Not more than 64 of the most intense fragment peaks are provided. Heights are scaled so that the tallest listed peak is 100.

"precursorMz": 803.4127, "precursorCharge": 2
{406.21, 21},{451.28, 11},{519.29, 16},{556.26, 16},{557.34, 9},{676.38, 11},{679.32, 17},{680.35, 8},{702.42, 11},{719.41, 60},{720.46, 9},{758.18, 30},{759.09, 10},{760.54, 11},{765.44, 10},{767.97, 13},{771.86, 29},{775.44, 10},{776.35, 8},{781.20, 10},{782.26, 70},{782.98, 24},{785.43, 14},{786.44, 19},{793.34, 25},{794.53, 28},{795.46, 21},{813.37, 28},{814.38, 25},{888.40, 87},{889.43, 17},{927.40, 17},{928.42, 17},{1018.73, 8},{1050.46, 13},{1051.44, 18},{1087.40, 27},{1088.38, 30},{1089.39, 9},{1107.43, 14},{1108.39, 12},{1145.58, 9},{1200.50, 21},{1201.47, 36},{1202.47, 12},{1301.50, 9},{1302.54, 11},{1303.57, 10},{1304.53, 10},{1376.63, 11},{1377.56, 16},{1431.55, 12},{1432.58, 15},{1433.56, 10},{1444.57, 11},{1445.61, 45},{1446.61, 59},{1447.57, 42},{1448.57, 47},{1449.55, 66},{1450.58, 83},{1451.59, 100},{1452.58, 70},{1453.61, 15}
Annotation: y5 at 556.26; y7 +PC[+57.0215] at 813.37; y8 +N at 927.40; y9 +C[+57.0215] at 1087.40; y10 +I at 1200.50; b1 +[+304.2071]-T at 406.21; b2 +I at 519.29; b3 +C[+57.0215] at 679.32; b4 +N at 793.34; b6 +PC[+57.0215] at 1050.46; b7 +G at 1107.43; b10 +PVQ at 1431.55; b4-H2O at 775.44; a4 at 765.44; prec-H2O²⁺ at 794.53; b3+i at 680.35; b7+i at 1108.39
Likeliest peptide: [+304.2071]-TIC[+57.0215]NPC[+57.0215]GPVQR - good
Modified residues: a TMTpro tag on the N-terminus, carbamidomethylation on C3 and carbamidomethylation on C6
Calculated mass: 1604.8088 Da
Precursor mass error: +1.3 ppm
Matched intensity: 19%
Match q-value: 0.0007
Taxon: Homo sapiens
Precursor neutral mass: 1604.811 Da

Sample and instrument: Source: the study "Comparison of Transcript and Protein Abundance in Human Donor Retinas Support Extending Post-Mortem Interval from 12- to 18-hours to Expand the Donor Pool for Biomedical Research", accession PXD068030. Derived from Homo sapiens. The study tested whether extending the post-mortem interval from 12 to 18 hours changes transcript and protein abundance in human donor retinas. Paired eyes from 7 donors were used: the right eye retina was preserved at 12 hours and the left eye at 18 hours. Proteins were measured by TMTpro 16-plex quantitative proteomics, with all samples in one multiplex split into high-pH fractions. Sample conditions: material: retina (macular punch inferior to fovea); mixed in multiplex: post-mortem interval 12 h and 18 h, 7 donors; fraction: high pH fraction 23% acetonitrile. The peptides come from proteins digested with trypsin. Data were collected with CID fragmentation on Orbitrap Eclipse. Fragment masses are of low resolution, good to about 0.5 m/z.